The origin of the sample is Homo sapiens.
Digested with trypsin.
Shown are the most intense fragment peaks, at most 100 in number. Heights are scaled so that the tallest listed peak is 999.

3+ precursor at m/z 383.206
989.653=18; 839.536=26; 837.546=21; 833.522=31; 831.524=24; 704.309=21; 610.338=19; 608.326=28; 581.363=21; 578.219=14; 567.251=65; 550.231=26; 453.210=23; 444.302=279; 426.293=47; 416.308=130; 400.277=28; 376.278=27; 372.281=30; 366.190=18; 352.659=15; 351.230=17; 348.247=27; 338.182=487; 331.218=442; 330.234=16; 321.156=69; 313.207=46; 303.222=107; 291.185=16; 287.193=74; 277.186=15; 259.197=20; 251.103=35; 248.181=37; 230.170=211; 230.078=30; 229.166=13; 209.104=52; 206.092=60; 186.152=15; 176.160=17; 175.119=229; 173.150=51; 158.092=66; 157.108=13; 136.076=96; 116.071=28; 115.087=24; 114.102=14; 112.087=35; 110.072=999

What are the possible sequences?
{"[+229.1629]-TIHNDYR": 0.99}

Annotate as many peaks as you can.
110.072 (imm(H)), 112.087 (imm(R-NH3)), 136.076 (imm(Y)), 157.108 (y1-H2O+), 158.092 (y1-NH3+), 175.119 (y1+), 230.078 (ND internal), 230.170 (intact tag), 291.185 (b3++), 303.222 (a1+), 321.156 (y2-NH3+), 331.218 (b1+), 338.182 (y2+), 352.659 (y5++), 416.308 (a2+), 426.293 (b2-H2O+), 444.302 (b2+), 453.210 (y3+), 550.231 (y4-NH3+), 567.251 (y4+), 581.363 (b3+), 704.309 (y5+)